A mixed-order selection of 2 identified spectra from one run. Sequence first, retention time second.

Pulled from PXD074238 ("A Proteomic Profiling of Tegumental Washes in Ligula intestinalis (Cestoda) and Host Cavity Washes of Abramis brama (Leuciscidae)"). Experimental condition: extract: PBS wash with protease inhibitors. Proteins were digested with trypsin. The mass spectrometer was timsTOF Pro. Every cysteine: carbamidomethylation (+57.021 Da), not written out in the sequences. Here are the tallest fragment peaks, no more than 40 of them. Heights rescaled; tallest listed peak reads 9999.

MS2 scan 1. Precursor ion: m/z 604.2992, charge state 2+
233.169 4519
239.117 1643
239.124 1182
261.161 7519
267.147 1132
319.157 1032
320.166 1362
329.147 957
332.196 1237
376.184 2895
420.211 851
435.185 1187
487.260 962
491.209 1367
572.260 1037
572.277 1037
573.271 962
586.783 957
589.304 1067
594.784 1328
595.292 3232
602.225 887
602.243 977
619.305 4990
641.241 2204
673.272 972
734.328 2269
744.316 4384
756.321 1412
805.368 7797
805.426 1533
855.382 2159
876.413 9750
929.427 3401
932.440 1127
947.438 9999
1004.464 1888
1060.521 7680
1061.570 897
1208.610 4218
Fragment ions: 319.157 y3 +DGK; 376.184 y4 +G; 491.209 y5 +D; 619.305 y6 +K; 734.328 y7 +D; 805.368 y8 +A; 876.413 y9 +A; 947.438 y10 +A; 1060.521 y11 +L; 261.161 b2 +FL; 332.196 b3 +A; 589.304 b6 +AAD; 1004.464 b10; 929.427 y10-H2O; 233.169 a2; 595.292 p-H2O²⁺; 329.147 int AAAD
Proposed peptide: FLAAADKDGDGK
Confidence in the match: high
Also possible: none close
Eluted at 22.1 min

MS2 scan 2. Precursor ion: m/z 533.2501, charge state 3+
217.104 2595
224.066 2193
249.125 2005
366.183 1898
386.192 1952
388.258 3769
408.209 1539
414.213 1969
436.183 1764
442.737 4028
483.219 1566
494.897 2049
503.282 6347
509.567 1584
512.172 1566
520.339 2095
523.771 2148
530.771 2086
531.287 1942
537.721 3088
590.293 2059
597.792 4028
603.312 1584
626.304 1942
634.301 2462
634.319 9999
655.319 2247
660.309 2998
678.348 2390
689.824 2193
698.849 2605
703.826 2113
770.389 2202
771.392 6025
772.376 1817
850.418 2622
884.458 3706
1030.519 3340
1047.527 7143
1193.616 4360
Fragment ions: 388.258 y3 +QLK; 503.282 y4 +N[+0.9840]; 634.319 y5 +M; 771.392 y6 +H; 386.192 y6²⁺; 884.458 y7 +L; 442.737 y7²⁺; 1047.527 y8 +Y; 597.792 y9²⁺ +F; 1030.519 y8-NH3; 689.824 y11-NH3²⁺; 414.213 int YLH; 436.183 int SSNF
Proposed peptide: DSSNFYLHMN[+0.9840]QLK
Confidence in the match: fairly high
Also possible: DSSNFYLHMNQ[+0.9840]LK, very low
Eluted at 43.1 min